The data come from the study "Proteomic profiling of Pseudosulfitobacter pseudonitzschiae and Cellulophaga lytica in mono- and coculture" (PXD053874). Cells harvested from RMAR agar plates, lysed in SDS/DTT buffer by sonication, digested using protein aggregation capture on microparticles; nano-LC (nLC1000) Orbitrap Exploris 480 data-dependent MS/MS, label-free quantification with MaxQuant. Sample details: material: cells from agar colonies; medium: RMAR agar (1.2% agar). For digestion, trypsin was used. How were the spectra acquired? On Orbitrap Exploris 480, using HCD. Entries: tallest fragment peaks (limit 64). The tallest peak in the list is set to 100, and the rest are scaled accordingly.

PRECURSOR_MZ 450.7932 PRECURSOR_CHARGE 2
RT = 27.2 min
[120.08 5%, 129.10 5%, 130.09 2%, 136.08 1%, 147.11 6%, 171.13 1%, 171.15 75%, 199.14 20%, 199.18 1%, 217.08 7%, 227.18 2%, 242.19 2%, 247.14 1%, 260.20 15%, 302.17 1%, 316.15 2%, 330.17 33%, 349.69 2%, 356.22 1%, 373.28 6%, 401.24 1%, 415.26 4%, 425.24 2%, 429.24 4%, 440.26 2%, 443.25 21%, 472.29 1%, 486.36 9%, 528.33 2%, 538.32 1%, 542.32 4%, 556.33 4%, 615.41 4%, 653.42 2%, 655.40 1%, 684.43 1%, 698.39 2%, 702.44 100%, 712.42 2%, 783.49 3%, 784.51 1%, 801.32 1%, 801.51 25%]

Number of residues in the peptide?
The peptide has 8 residues.

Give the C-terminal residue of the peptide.
K, that is, lysine.

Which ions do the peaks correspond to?
y1-18 129.10, y1-17 130.09, y1 147.11, a2 171.15, b2 199.14, internal-LI-28 199.18, internal-SE 217.08, internal-LI 227.18, y2-18 242.19, y2 260.20, internal-VSE 316.15, internal-SEL 330.17, internal-ELI 356.22, y3 373.28, internal-VSEL 429.24, internal-SELI 443.25, y4 486.36, y5 615.41, y6-18 684.43, y6 702.44, y7-18 783.49, y7 801.51

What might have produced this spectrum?
1. VVSELILK - 0.99